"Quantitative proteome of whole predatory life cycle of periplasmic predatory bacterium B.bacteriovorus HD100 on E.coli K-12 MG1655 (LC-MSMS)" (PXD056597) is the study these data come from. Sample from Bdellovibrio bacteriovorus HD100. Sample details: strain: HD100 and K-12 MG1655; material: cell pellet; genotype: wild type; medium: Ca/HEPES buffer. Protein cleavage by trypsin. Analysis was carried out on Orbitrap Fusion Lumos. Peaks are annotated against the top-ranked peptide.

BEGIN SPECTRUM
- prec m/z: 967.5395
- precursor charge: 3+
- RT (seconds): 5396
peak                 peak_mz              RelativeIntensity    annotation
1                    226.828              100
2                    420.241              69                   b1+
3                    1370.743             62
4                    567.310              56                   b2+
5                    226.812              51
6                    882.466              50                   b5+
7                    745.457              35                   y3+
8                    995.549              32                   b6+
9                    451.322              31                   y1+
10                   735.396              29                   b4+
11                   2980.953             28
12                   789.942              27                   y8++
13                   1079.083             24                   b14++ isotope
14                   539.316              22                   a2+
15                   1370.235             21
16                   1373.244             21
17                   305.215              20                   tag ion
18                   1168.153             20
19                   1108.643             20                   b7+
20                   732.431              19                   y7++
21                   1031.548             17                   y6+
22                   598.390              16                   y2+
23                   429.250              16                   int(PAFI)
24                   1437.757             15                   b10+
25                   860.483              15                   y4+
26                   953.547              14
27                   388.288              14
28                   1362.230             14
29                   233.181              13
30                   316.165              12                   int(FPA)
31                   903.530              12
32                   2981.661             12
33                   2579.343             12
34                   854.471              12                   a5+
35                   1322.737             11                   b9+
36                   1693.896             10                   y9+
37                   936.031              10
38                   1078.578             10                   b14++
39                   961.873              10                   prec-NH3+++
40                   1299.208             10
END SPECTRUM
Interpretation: [+304.2071]-DFPAFIIVDDK[+304.2071]GNDFFK[+304.2071]
Confidence: 99%
Share of listed intensity explained: 58%; Bonds covered: 14 of 16; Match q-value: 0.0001; Source protein: Fumarate hydratase class I (fumB, Q6ML67); Residues: 589-605; Organism: Bdellovibrio bacteriovorus; Precursor neutral mass: 2899.597 Da; Stretches of unproven order: P3-A4, G12-N13